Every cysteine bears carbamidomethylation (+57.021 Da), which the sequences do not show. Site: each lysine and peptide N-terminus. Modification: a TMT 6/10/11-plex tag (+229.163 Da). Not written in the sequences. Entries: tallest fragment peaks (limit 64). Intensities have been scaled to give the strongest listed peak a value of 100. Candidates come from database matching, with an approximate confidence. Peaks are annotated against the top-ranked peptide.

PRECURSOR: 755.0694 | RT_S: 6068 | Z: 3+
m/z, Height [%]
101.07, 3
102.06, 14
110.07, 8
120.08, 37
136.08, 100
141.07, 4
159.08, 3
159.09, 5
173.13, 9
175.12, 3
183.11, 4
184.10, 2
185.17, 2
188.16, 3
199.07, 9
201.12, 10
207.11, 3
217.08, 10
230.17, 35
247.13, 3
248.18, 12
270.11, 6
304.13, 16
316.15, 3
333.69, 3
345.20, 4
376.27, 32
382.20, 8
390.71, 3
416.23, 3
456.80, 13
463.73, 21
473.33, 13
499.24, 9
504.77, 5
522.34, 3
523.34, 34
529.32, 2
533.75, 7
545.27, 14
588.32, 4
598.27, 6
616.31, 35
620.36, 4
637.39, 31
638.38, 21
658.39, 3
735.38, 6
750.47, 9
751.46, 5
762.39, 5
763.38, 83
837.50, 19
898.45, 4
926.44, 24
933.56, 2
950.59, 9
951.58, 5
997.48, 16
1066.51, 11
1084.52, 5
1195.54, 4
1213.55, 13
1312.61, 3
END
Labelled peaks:
imm E 102.06
imm F 120.08
imm Y 136.08
int(AS-18) 141.07
int(AS) 159.08
int(LS-28) 173.13
int(LS-18) 183.11
int(SE-18) 199.07
int(LS) 201.12
int(SE) 217.08
whole tag 230.17
int(SEV) 316.15
b1 345.20
y1 376.27
b2 416.23
y2 523.34
b3 545.27
a4 588.32
b4 616.31
y3-17 620.36
y3 637.39
a5 735.38
y4 750.47
b5 763.38
y5 837.50
a6 898.45
b6 926.44
y6-17 933.56
y6 950.59
b7 997.48
b8-18 1066.51
b8 1084.52
b9-18 1195.54
b9 1213.55
b10 1312.61
Likeliest peptide: DAEAFYASEVLSINFK with an M+1 precursor (prob. 0.80)
Neutral mass: 2262.186 Da (M+1 peak)

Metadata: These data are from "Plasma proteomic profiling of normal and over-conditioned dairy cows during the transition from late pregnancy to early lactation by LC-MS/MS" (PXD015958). Derived from Bos taurus. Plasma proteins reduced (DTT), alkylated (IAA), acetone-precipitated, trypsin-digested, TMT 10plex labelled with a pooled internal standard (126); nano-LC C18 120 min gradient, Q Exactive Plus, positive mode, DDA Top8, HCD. Sample conditions: strain: Holstein; material: blood plasma. Protease for the digest: trypsin. Acquisition instrument: Q Exactive Plus.